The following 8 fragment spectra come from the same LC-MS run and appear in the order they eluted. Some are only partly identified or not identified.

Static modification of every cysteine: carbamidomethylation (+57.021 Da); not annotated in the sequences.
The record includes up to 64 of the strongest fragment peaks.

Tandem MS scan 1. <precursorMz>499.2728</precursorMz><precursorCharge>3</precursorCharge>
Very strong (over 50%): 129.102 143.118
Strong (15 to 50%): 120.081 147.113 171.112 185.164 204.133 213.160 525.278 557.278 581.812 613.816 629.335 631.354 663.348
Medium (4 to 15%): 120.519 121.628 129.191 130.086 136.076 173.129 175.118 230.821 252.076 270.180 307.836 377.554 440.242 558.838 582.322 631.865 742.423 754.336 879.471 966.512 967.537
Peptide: AVVLM(+15.99)SHLGRPDGK, probability 99%
Fragment annotation: 129.102 y1-H2O; 130.086 y1-NH3; 143.118 a2; 147.113 y1; 171.112 b2; 185.164 internal VL-CO; 204.133 y2; 213.160 internal VL; 270.180 b3; 440.242 y8(2+); 525.278 y10-CH4SO(2+); 557.278 y10(2+); 613.816 y11(2+); 629.335 y6; 631.354 y12-CH4SO(2+); 663.348 y12(2+); 742.423 y7; 879.471 y8; 966.512 y9

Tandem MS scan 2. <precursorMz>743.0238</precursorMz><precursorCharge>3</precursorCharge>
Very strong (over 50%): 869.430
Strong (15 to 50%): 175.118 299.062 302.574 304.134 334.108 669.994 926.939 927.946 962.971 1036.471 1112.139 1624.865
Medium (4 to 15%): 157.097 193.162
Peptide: GVM(+15.99)ADPTTSEYEKEKLQER, probability 90%
Fragment annotation: 157.097 b2; 175.118 y1; 304.134 b3; 869.430 y14(2+); 926.939 y15(2+)

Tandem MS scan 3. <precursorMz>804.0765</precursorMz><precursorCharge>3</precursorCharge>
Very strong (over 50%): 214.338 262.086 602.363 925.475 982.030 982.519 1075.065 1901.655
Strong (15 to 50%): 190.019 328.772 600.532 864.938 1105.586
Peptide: NM(+15.99)SVIAHVDHGKSTLSDSLVQR, probability 60%
Fragment annotation: 262.086 b2; 602.363 y5; 925.475 y17(2+); 982.030 y18(2+); 1075.065 y20(2+); 1105.586 y10

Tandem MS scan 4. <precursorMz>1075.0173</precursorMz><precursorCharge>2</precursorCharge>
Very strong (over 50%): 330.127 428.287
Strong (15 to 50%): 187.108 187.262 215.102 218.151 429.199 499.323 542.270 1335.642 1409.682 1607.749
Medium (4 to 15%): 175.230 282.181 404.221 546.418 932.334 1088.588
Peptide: DVDVLSNASCTTNCLAPLAK, probability 90%
Fragment annotation: 187.108 a2; 215.102 b2; 218.151 y2; 282.181 internal LAP; 330.127 b3; 428.287 y4; 429.199 b4; 499.323 y5; 1088.588 y10; 1335.642 y12; 1607.749 y15

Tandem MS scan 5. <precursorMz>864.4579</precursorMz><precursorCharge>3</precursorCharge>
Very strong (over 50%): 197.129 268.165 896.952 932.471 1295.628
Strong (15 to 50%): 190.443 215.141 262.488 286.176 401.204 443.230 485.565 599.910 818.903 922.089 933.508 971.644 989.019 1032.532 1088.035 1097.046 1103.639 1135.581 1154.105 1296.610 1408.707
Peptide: LTAIESLAGVDILCSDKTGTLTANK, probability 90%
Fragment annotation: 197.129 b2-H2O; 215.141 b2; 268.165 b3-H2O; 286.176 b3; 401.204 internal AIES; 818.903 y15(2+); 896.952 y17(2+); 932.471 y18(2+); 989.019 y19(2+); 1032.532 y20(2+); 1088.035 y21-H2O(2+); 1097.046 y21(2+); 1135.581 y11; 1295.628 y12; 1408.707 y13

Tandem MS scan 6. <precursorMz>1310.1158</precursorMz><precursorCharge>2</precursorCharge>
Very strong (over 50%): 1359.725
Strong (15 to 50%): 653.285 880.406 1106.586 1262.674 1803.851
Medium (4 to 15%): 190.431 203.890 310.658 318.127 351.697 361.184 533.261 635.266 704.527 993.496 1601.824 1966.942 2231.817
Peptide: SETFSTYSDNQPGVLIQVYEGER, probability 90%
Fragment annotation: 318.127 b3; 361.184 y3; 635.266 b6-H2O; 653.285 b6; 880.406 y7; 993.496 y8; 1106.586 y9; 1262.674 y11; 1359.725 y12; 1601.824 y14; 1966.942 b18

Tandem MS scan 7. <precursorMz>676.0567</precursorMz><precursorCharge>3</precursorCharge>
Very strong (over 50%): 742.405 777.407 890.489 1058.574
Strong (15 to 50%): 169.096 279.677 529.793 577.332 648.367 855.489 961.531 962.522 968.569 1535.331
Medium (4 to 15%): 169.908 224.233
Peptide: KISAVQDIIPALEASTTLR, probability 90%
Fragment annotation: 169.096 internal PA; 529.793 y10(2+); 577.332 y5; 648.367 y6; 742.405 b7; 777.407 y7; 855.489 b8; 890.489 y8; 961.531 y9; 968.569 b9; 1058.574 y10

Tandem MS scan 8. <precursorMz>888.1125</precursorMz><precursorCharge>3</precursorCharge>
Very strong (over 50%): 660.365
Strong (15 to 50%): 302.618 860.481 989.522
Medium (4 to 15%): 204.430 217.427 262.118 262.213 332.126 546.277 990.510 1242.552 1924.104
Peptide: FNPVYQWLYFDSLESLPTSVTR, probability 60%
Fragment annotation: 262.118 b2; 660.365 y6; 860.481 y8; 989.522 y9

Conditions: Species of origin: Aspergillus brasiliensis CBS 101740. Sample details: strain: CBS 101740; material: conidia; treatment: pulsed light; dose: 1.24 J/cm2. Digest: trypsin. Instrument = Q Exactive HF.